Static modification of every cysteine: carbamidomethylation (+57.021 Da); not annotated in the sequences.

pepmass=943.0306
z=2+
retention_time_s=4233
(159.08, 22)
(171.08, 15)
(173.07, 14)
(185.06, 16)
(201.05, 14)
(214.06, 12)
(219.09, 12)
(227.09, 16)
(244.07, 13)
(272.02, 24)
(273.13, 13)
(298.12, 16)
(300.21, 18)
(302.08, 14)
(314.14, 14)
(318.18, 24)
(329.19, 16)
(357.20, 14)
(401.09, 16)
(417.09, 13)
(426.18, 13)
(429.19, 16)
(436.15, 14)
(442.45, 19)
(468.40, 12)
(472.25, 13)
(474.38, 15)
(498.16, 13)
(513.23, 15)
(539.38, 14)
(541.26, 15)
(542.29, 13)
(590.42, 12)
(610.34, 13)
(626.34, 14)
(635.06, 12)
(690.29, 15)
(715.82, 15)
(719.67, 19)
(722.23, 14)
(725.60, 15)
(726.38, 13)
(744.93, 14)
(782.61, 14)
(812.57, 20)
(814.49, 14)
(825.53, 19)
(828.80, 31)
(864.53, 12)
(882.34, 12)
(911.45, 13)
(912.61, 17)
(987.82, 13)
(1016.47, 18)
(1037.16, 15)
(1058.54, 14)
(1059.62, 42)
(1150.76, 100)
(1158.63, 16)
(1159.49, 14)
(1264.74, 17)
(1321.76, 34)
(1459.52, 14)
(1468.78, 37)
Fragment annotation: y1 = 185.06; y2 = 272.02; y3 = 329.19; y4 = 442.45; y5 = 513.23; y6 = 626.34; y7 = 725.60; y8 = 812.57; y11 = 1150.76; y12 = 1264.74; y13 = 1321.76; y14 = 1468.78; b2 = 171.08; b3 = 318.18; b4 = 417.09; b3-18 = 300.21; b8-18 = 814.49
Proposed peptides:
#1 GIFVFGNPQLSVIALGSR[+10.0083] (confidence 99%)
Modified residues: a heavy SILAC label on R18
Formula: C81[13C]6H139N19[15N]4O23
Precursor mass error: -1.6 ppm
Matched intensity: 36%
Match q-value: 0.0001
Taxon: Homo sapiens
Precursor neutral mass: 1884.047 Da

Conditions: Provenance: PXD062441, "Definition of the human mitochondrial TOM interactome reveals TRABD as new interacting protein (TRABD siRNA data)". Sample species: Homo sapiens. The enzyme used for digestion was trypsin. Measured on Orbitrap Ascend (HCD). MS2 resolution: low (0.5 m/z tolerance).